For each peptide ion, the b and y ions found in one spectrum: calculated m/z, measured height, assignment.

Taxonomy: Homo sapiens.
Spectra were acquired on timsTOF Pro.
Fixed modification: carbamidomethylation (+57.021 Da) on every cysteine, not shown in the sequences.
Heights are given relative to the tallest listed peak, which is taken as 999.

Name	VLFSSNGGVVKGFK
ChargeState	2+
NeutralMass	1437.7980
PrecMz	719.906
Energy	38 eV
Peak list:
479.298 = 637 = y4
578.366 = 714 = y5
648.335 = 527 = b6
734.456 = 472 = y7
791.477 = 999 = y8
905.520 = 768 = y9
992.552 = 527 = y10
1079.584 = 406 = y11
1226.653 = 637 = y12
$$$$

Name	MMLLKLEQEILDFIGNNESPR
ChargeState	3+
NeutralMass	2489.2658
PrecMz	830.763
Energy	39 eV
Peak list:
263.088 = 282 = b2
272.172 = 278 = y2
359.204 = 450 = y3
376.172 = 195 = b3
488.246 = 42 = y4
489.256 = 255 = b4
517.257 = 370 = y9^2
558.793 = 229 = b9^2
602.289 = 236 = y5
615.335 = 259 = b10^2
617.351 = 221 = b5
716.332 = 541 = y6
729.391 = 538 = b12^2
730.435 = 122 = b6
773.354 = 999 = y7
802.925 = 248 = b13^2
859.478 = 309 = b7
886.438 = 507 = y8
944.999 = 221 = b16^2
1001.516 = 240 = y17^2
1033.506 = 191 = y9
1058.058 = 34 = y18^2
1066.542 = 423 = b18^2
1116.579 = 175 = b9
1148.533 = 168 = y10
1229.663 = 160 = b10
1261.617 = 225 = y11
1342.747 = 88 = b11
$$$$

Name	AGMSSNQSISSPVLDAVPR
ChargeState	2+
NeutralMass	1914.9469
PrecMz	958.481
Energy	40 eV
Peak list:
272.172 = 999 = y2
371.240 = 227 = y3
557.304 = 227 = y5
670.388 = 503 = y6
676.272 = 552 = b7
763.304 = 609 = b8
769.457 = 552 = y7
866.509 = 471 = y8
876.388 = 731 = b9
953.541 = 463 = y9
963.420 = 179 = b10
1040.573 = 479 = y10
1153.658 = 471 = y11
1240.690 = 276 = y12
1359.657 = 81 = b14
1368.748 = 73 = y13
$$$$

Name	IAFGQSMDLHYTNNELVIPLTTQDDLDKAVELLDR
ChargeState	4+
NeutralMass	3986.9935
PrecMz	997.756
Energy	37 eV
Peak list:
389.218 = 999 = b4
517.277 = 636 = b5
645.357 = 101 = y5
765.394 = 777 = y13^2
796.862 = 585 = b14^2
815.918 = 949 = y14^2
861.383 = 989 = b15^2
866.442 = 474 = y15^2
943.557 = 232 = y8
967.459 = 686 = b17^2
971.510 = 868 = y17^2
1024.001 = 706 = b18^2
1028.052 = 878 = y18^2
1077.586 = 747 = y19^2
1100.519 = 494 = b10
1134.128 = 787 = y20^2
$$$$

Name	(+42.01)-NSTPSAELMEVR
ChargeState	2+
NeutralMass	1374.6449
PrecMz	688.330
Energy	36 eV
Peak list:
345.140 = 911 = b3
442.193 = 439 = b4
529.225 = 900 = b5
847.434 = 999 = y7
934.466 = 680 = y8
1031.519 = 220 = y9
$$$$

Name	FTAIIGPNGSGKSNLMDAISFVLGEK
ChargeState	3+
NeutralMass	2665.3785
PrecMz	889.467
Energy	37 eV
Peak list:
320.160 = 547 = b3
433.245 = 377 = b4
446.261 = 754 = y4
546.329 = 923 = b5
603.350 = 735 = b6
672.849 = 622 = b14^2
729.391 = 999 = b15^2
779.430 = 236 = y7
892.514 = 839 = y8
926.977 = 490 = y18^2
963.551 = 848 = y9
1032.525 = 537 = y20^2
1061.036 = 688 = y21^2
1061.536 = 443 = b21^2
1078.578 = 650 = y10
1117.578 = 584 = y22^2
1209.618 = 886 = y11
1209.639 = 801 = y24^2
1322.702 = 622 = y12
$$$$

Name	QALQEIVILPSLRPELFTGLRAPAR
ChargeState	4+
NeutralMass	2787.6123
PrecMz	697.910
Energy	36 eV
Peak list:
313.187 = 999 = b3
414.246 = 500 = y4
570.288 = 583 = b5
740.453 = 575 = y7
891.013 = 984 = y16^2
947.555 = 810 = y17^2
988.569 = 257 = y9
1004.097 = 969 = y18^2
1053.602 = 431 = b19^2
1101.653 = 318 = y10
1110.173 = 91 = y20^2
1174.694 = 575 = y21^2
$$$$

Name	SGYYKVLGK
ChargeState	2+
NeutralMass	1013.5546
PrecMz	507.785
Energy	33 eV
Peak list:
317.218 = 999 = y3
416.287 = 980 = y4
471.187 = 829 = b4
544.382 = 877 = y5
599.282 = 405 = b5
707.445 = 867 = y6
868.456 = 877 = b8
$$$$